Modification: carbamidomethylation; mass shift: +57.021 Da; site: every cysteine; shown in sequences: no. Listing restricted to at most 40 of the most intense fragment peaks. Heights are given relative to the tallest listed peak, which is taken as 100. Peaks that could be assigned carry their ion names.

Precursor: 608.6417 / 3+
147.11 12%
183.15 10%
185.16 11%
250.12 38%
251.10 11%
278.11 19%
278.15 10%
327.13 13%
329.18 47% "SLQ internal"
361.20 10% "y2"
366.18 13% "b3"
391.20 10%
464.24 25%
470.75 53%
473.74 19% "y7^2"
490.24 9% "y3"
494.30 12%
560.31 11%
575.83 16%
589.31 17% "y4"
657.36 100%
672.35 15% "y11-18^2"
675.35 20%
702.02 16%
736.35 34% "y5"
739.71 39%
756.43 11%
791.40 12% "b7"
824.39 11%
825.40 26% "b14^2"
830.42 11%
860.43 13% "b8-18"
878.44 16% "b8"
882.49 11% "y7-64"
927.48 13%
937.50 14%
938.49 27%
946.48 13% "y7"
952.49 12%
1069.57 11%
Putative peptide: VEHPSLQSPIM(ox)VEWR
Estimated confidence: very high, 99%
Chemical formula: C81H126N22O24S
Calculated mass: 1822.9036 Da
Share of listed intensity explained: 32%
Bond coverage: 8 of 14
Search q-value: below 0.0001

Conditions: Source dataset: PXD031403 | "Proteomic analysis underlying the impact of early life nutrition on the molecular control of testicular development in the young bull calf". Organism(s): Bos taurus. Sample details: material: testes parenchyma. The sample was digested using trypsin. Note that the data were acquired on Q Exactive with HCD fragmentation.